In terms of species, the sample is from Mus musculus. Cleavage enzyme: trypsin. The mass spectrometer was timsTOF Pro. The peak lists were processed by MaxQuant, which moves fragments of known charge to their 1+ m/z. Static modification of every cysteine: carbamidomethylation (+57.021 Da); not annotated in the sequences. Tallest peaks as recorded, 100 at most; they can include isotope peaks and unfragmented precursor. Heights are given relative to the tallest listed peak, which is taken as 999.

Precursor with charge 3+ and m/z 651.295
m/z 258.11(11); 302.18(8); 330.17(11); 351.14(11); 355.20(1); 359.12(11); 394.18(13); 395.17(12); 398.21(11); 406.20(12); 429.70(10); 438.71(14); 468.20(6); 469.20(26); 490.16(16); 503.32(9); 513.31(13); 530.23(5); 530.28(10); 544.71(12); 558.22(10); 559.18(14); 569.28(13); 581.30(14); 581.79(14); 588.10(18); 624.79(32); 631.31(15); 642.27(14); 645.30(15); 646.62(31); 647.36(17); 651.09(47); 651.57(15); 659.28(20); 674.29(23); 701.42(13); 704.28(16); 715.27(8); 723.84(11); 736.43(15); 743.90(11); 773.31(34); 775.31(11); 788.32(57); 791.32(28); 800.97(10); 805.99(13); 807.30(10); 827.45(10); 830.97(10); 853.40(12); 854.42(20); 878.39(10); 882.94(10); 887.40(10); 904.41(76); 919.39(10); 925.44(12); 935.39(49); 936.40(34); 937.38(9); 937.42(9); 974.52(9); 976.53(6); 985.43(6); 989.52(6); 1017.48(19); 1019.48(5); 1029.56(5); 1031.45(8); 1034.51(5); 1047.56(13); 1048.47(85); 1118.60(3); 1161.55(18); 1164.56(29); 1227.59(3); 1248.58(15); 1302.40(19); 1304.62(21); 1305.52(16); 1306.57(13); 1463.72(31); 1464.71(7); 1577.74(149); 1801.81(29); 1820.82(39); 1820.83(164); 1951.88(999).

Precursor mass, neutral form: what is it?
1950.863 Da, i.e. (m/z − 1.00728) × 3.

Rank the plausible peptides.
MDQDK(hib)SIIFEEHMDK (prob. 0.85) / another sequence or form (prob. 0.15)

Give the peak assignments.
{"530.23": "y4+", "659.28": "y5+", "788.32": "y6+", "935.39": "y7+", "468.20": "y7++", "1048.47": "y8+", "1161.55": "y9+", "1248.58": "y10+", "624.79": "y10++", "1577.74": "y12+", "853.40": "y13++", "1820.83": "y14+", "490.16": "b4+", "704.28": "b5+", "791.32": "b6+", "904.41": "b7+", "1017.48": "b8+", "1164.56": "b9+", "1031.45": "y8-NH3+", "773.31": "b6-H2O+", "645.30": "prec-H2O+++", "1951.88": "prec+", "530.28": "int(DK(hib)SI)"}

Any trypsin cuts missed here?
Count: 0.

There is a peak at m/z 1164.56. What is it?
Peak at m/z 1164.56, assigned b9+: the first 9 residues (MDQDKSIIF), charge 1+.

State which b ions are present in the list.
b4, b5, b6, b7, b8 and b9.

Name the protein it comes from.
3-hydroxyisobutyryl-CoA hydrolase, mitochondrial (Hibch, Q8QZS1), residues 252 to 266.